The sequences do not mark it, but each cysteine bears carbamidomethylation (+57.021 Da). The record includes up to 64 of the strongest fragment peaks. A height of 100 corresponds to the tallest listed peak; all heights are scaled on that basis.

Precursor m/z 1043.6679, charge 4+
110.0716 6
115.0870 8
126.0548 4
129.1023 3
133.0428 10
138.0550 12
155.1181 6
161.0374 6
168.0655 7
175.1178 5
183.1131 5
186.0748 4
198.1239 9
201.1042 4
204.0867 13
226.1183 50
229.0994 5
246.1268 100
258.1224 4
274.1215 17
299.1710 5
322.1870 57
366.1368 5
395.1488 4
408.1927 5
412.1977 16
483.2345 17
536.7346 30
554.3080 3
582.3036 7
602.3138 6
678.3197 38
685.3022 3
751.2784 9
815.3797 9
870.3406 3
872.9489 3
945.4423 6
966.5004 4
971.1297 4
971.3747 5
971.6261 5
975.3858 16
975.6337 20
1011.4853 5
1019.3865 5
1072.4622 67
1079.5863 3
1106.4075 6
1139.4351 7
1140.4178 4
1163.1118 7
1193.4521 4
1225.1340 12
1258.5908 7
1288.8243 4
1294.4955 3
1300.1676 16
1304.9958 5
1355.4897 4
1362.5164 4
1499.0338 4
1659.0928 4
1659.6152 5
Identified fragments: 175.1178 y1; 322.1870 y2; 678.3197 y6; 815.3797 y7; 408.1927 y7 2+; 975.3858 y8; 1072.4622 y9; 536.7346 y9 2+; 1304.9958 y22 2+; 870.3406 y22 3+; 1362.5164 y23 2+; 1659.0928 y28 2+; 1106.4075 y28 3+; 1139.4351 y29 3+; 1163.1118 y30 3+; 1225.1340 y31 3+; 1300.1676 y33 3+; 274.1215 b2; 685.3022 b5; 133.0428 a1; 246.1268 a2; 198.1239 int. PQ-CO; 226.1183 int. PQ; 258.1224 int. WA; 395.1488 int. PCH; 412.1977 int. PQW; 483.2345 int. PQWA; 582.3036 int. PQWAV; 110.0716 imm H
Rank 1: CIPQWAVCNGFDDCRDNSDEQGCESVPCHPSGDFR
Match confidence: fairly high, 90%
Mods: only the fixed ones | Calculated monoisotopic mass: 4170.6408 Da | Share of listed intensity explained: 73% | Backbone bonds with an ion: 13 of 34 | Protein: Low-density lipoprotein receptor-related protein 2 (Lrp2, A2ARV4) | Observed mass: 4170.642 Da | Order not fixed by the main ion series: C1-I2, P3-Q4, C8-D12, C14-V26, P30-D33

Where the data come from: The sample was taken from Mus musculus. Experimental condition: genotype: wild type; material: kidney; extract: integral membrane fraction (carbonate-extracted); time: adult. Digestion of the proteins employed trypsin.